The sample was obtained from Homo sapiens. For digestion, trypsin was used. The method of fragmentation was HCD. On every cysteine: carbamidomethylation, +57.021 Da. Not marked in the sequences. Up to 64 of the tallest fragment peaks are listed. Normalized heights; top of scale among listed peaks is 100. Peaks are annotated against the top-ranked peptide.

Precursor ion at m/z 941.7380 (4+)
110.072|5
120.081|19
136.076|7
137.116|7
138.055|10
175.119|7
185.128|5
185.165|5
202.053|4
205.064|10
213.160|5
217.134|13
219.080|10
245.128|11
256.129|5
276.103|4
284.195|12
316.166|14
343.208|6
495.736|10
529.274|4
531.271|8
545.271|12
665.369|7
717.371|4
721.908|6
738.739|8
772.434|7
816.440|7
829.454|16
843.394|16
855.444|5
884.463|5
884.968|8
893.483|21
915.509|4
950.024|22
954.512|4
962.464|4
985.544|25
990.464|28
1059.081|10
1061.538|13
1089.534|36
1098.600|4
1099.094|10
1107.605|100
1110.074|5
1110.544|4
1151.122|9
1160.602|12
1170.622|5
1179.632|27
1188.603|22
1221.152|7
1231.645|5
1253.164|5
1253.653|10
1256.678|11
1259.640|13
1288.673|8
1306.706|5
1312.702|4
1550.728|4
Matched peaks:
175.119: y1+
343.208: y3+
665.369: y13++
721.908: y14++
772.434: y15++
829.454: y16++
893.483: y17++
950.024: y18++
985.544: y19++
1059.081: y20++
1107.605: y21++
738.739: y21+++
1151.122: y22++
1179.632: y23++
1288.673: y25++
529.274: b5+
843.394: b8+
990.464: b9+
495.736: b9++
1089.534: b10+
545.271: b10++
1188.603: b11+
1259.640: b12+
1550.728: b15+
855.444: y8-NH3+
954.512: y9-NH3+
1312.702: y13-NH3+
884.968: y17-NH3++
1098.600: y21-H2O++
1099.094: y21-NH3++
1170.622: y23-H2O++
962.464: a9+
1061.538: a10+
1160.602: a11+
1231.645: a12+
185.128: internal-AL
185.165: internal-IV-CO
205.064: internal-M(+15.99)G
213.160: internal-IV
217.134: internal-PF-CO
219.080: internal-AM(+15.99)
245.128: internal-PF
276.103: internal-AM(+15.99)G
316.166: internal-PFA
120.081: immonium F
Proposed peptides: {"SADVRQGEFVVAM(+15.99)GSPFALQNTITSGIVSSAQRPAR": "near certain, 99%"}
Mods: oxidation on M13; Chemical formula: C161H263N49O53S; Calculated mass: 3762.9112 Da; Error: +3.1 ppm; Share of listed intensity explained: 83%; Bond coverage: 19 of 35; Source protein: Serine protease HTRA2, mitochondrial (HTRA2, O43464); Position in protein: 248-283